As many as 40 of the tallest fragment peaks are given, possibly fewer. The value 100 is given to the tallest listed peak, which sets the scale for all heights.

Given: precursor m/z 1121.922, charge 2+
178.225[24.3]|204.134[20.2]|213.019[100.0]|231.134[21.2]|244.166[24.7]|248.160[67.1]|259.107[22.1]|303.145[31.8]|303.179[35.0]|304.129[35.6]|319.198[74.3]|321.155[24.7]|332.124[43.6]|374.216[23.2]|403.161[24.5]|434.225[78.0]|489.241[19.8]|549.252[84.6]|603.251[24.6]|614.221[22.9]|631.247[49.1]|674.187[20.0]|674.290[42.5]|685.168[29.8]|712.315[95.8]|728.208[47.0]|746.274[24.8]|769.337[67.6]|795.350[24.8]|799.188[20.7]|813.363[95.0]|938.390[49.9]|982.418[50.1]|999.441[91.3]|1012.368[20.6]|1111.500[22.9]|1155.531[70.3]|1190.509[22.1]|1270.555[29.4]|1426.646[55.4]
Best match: unassigned

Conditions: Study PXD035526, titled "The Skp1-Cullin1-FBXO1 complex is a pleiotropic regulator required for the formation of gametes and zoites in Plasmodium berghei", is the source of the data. Source organism: Plasmodium berghei anka. Sample details: strain: ANKA; extract: anti-HA co-immunoprecipitation.